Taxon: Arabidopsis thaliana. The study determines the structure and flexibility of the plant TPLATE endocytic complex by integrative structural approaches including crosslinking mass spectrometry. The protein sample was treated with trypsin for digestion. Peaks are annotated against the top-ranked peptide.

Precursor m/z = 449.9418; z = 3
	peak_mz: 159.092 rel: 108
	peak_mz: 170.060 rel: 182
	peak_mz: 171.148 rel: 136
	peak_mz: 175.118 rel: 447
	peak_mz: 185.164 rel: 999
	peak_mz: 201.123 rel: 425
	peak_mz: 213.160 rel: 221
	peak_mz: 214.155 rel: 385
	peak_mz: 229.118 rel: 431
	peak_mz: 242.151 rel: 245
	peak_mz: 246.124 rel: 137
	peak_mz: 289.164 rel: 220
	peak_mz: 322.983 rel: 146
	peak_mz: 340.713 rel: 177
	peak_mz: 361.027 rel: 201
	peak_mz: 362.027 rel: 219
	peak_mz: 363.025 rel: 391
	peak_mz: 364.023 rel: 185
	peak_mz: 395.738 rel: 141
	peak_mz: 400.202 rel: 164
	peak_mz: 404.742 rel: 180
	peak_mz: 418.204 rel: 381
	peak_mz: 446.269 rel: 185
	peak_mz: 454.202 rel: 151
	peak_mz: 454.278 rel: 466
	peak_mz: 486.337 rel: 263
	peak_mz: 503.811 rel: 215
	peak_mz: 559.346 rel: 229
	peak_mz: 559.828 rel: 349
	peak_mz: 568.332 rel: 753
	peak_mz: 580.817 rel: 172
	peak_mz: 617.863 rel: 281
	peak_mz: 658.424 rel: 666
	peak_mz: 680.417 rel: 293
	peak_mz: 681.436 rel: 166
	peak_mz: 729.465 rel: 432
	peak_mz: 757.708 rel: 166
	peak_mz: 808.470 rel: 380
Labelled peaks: y1 175.118; y4 486.337; y5 680.417; y5^2+ 340.713; y6 808.470; y6^2+ 404.742; y7^2+ 454.278; y8^2+ 503.811; y9^2+ 568.332; y10^2+ 617.863; b2 213.160; y9-NH3^2+ 559.828; a2 185.164; internal VE-CO 201.123; internal VE 229.118
Suggested sequence: LVEVVQH(cam)IVVR [0.90]
Calculated mass: 1346.8034 Da
Error: +0.1 ppm
Bond coverage: 8 of 10
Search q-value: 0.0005
Protein: DNA-directed RNA polymerase subunit beta'' (rpoC2, P56764)
Position in protein: 206-216